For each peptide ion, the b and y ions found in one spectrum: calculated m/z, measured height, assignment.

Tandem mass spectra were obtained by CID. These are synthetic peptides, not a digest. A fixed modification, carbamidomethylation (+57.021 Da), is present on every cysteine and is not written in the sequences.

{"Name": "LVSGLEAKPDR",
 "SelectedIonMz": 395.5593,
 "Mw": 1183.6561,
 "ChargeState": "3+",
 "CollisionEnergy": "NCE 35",
 "mz_array": [175.119,194.103,213.160,258.150,290.146,293.669,300.192,357.213,358.190,387.199,399.740,414.732,443.243,470.297,505.779,515.294,536.293,586.331,599.340,670.377,715.373,798.472],
 "intensity_array": [5.1,0.3,100.0,0.6,0.1,29.9,3.3,1.7,2.3,8.1,0.1,2.5,12.0,1.7,1.8,1.0,71.5,2.3,3.2,0.4,0.2,3.2],
 "ann": ["y1","y3^2","b2","y4^2","y2","y5^2","b3","b4","y6^2","y3","b8^2","y7^2","y8^2","b5","b10^2","y4","y10^2","y5","b6","b7","y6","b8"]}

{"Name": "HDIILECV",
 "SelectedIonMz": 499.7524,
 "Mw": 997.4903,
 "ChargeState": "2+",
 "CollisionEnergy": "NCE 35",
 "mz_array": [240.134,253.093,278.117,296.676,361.198,366.177,407.159,441.213,479.261,520.244,592.345,633.328,721.388,746.412,881.419],
 "intensity_array": [0.1,0.4,65.9,1.6,22.9,2.8,30.2,68.1,29.6,17.4,48.3,2.8,100.0,0.1,38.9],
 "ann": ["b4^2","b2","y2","b5^2","b6^2","b3","y3","b7^2","b4","y4","b5","y5","b6","y6","b7"]}

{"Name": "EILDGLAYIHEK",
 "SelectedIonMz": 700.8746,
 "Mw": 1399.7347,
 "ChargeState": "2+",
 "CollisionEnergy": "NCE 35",
 "mz_array": [243.134,276.155,356.218,380.703,413.214,437.245,465.756,471.245,523.269,526.298,528.266,563.301,579.811,627.822,636.353,641.350,689.362,712.388,760.399,873.483,875.451,930.504,988.535,1045.531,1125.594,1158.615,1254.636,1271.699],
 "intensity_array": [9.5,8.5,2.8,2.7,28.8,0.8,23.6,7.7,13.6,30.5,9.6,1.1,65.8,2.0,10.4,11.6,57.2,4.3,100.0,17.1,10.8,66.8,8.1,49.0,11.1,33.3,6.4,0.2],
 "ann": ["b2","y2","b3","y6^2","y3","y7^2","y8^2","b4","y9^2","y4","b5","b10^2","y10^2","b11^2","y11^2","b6","y5","b7","y6","y7","b8","y8","b9","y9","b10","y10","b11","y11"]}

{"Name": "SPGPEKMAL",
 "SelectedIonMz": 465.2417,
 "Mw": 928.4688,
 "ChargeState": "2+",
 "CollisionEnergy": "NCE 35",
 "mz_array": [132.102,185.092,203.139,242.114,296.162,298.656,334.180,339.166,344.689,364.176,373.199,399.694,421.726,468.209,591.317,596.304,688.370,727.344,745.391,798.381,842.444],
 "intensity_array": [2.8,14.8,13.8,12.1,0.7,2.4,5.9,1.9,13.0,10.1,100.0,59.0,68.5,0.2,6.9,6.1,19.2,18.5,42.8,49.7,0.2],
 "ann": ["y1","b2","y2","b3","y5^2","b6^2","y3","b4","y6^2","b7^2","y7^2","b8^2","y8^2","b5","y5","b6","y6","b7","y7","b8","y8"]}

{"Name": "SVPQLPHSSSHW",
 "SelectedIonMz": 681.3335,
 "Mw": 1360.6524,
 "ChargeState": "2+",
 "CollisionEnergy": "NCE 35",
 "mz_array": [205.097,284.160,342.156,380.211,419.186,429.188,475.728,510.759,516.220,525.303,539.757,579.289,588.283,603.252,637.817,740.311,759.415,837.364,846.447,933.479,950.448,1020.511,1078.506,1157.570,1175.559],
 "intensity_array": [0.3,0.1,0.5,0.1,0.1,0.3,0.1,0.2,0.6,1.5,0.1,6.1,100.0,1.0,0.7,0.3,0.5,8.5,0.2,0.3,2.1,0.1,0.3,0.2,2.3],
 "ann": ["y1","b3","y2","b7^2","y7^2","y3","y8^2","b10^2","y4","b5","y9^2","b11^2","y10^2","y5","y11^2","y6","b7","y7","b8","b9","y8","b10","y9","b11","y10"]}

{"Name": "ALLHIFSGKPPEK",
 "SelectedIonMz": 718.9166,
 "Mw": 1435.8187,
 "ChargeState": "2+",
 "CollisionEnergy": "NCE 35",
 "mz_array": [276.155,298.213,328.192,348.216,373.208,420.242,435.271,445.243,470.261,484.290,501.785,548.355,570.314,581.343,598.356,626.856,645.864,655.377,683.398,695.424,742.409,782.456,839.477,889.478,967.572,1002.562,1064.625,1139.621,1161.678,1252.705,1290.720],
 "intensity_array": [0.7,1.4,0.5,0.2,5.5,0.4,27.8,0.5,68.4,0.8,1.4,49.1,38.5,0.7,5.3,23.4,17.3,40.8,7.7,23.7,21.7,15.5,8.5,100.0,60.1,41.9,3.2,7.6,1.4,1.0,3.1],
 "ann": ["y2","b3","y6^2","b6^2","y3","b8^2","b4","y8^2","y4","b9^2","y9^2","b5","y10^2","b11^2","y5","y11^2","b12^2","y6","y12^2","b6","y7","b7","b8","y8","b9","y9","b10","y10","b11","y11","b12"]}

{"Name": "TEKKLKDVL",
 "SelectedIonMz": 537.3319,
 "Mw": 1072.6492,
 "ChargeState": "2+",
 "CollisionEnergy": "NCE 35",
 "mz_array": [231.098,231.170,244.147,294.192,346.197,358.239,359.193,364.737,422.250,422.287,471.785,474.292,487.287,587.376,600.372,715.471,728.466,843.493,843.566,942.562],
 "intensity_array": [11.0,11.0,0.4,0.1,0.7,0.6,2.2,5.1,42.6,42.6,100.0,6.3,6.8,9.7,7.3,15.7,8.1,21.4,21.4,1.8],
 "ann": ["b2","y2","b4^2","y5^2","y3","y6^2","b3","b6^2","b7^2","y7^2","b8^2","y4","b4","y5","b5","y6","b6","b7","y7","b8"]}

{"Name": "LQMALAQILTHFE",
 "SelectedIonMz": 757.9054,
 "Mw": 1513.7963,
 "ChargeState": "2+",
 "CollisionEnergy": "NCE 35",
 "mz_array": [242.150,295.129,373.190,380.205,432.188,444.228,444.235,533.235,536.295,557.312,571.814,610.845,628.349,637.334,646.320,701.363,756.407,759.404,869.491,887.462,958.499,982.575,1071.583,1083.623,1142.620,1220.682,1273.661,1367.750,1401.719],
 "intensity_array": [13.8,20.1,8.3,0.5,26.4,11.4,11.4,57.3,1.2,18.9,0.9,100.0,33.8,5.4,60.5,3.8,0.1,0.4,48.1,31.8,66.7,46.8,31.0,16.9,25.1,34.8,45.8,1.6,0.2],
 "ann": ["b2","y2","b3","y6^2","y3","b4","y7^2","y4","y9^2","b5","y10^2","b11^2","b6","y11^2","y5","y12^2","b7","y6","b8","y7","y8","b9","y9","b10","y10","b11","y11","b12","y12"]}

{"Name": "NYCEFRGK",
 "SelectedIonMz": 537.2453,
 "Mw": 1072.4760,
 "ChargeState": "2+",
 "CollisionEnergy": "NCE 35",
 "mz_array": [204.134,254.156,278.114,360.235,398.692,435.682,438.144,464.193,480.224,507.304,567.187,636.346,714.255,796.377,870.356,927.378,959.440],
 "intensity_array": [3.4,0.2,13.5,7.0,25.8,1.5,14.4,3.3,57.7,28.6,3.4,31.0,1.4,100.0,8.4,5.1,1.7],
 "ann": ["y2","y4^2","b2","y3","y6^2","b6^2","b3","b7^2","y7^2","y4","b4","y5","b5","y6","b6","b7","y7"]}

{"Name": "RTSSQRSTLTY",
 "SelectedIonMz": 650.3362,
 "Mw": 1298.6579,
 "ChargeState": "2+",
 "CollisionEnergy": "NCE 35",
 "mz_array": [258.156,283.129,345.188,358.694,370.701,396.213,402.210,432.220,452.733,478.246,497.261,509.275,521.762,559.799,560.279,572.286,584.293,716.380,740.394,803.412,868.452,904.460,955.484,1017.544,1042.516,1118.591,1143.564],
 "intensity_array": [4.0,24.8,11.9,28.1,0.1,3.2,13.5,6.5,10.8,2.8,0.9,16.3,3.6,39.5,100.0,0.5,2.1,3.9,6.0,1.4,4.7,0.3,8.4,0.7,14.8,0.7,26.4],
 "ann": ["b2","y2","b3","b6^2","y6^2","y3","b7^2","b4","b8^2","y8^2","y4","b9^2","y9^2","b10^2","b5","y10^2","y5","b6","y6","b7","y7","b8","y8","b9","y9","b10","y10"]}

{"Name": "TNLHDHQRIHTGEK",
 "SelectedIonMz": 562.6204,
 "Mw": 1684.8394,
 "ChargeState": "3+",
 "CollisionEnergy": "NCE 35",
 "mz_array": [216.098,276.155,329.182,333.177,434.225,466.241,484.767,553.297,571.283,581.268,610.810,626.818,679.340,684.367,718.327,735.882,770.374,968.527,1105.586,1115.570,1220.613],
 "intensity_array": [19.8,1.3,3.2,3.4,6.6,4.5,44.4,100.0,1.2,31.2,23.0,11.4,70.2,7.7,4.6,52.0,67.2,2.2,0.8,0.8,0.8],
 "ann": ["b2","y2","b3","y3","y4","b4","y8^2","y9^2","y5","b5","y10^2","b10^2","y11^2","y6","b6","y12^2","b13^2","y8","y9","b9","y10"]}

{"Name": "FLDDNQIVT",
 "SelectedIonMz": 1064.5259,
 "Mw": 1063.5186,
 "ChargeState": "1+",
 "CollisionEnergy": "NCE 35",
 "mz_array": [332.218,376.187,460.277,491.214,574.320,605.257,689.346,733.315,804.373,846.399,917.457,945.468],
 "intensity_array": [0.1,1.5,1.2,3.1,1.5,4.3,0.6,19.2,1.7,61.0,5.7,100.0],
 "ann": ["y3","b3","y4","b4","y5","b5","y6","b6","y7","b7","y8","b8"]}

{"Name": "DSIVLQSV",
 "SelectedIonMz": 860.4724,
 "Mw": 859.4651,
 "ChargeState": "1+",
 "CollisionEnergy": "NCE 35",
 "mz_array": [316.150,333.177,415.219,446.261,528.303,545.329,656.361,658.413,743.393,745.445],
 "intensity_array": [10.7,9.6,29.7,21.0,49.2,14.4,66.7,4.3,100.0,0.6],
 "ann": ["b3","y3","b4","y4","b5","y5","b6","y6","b7","y7"]}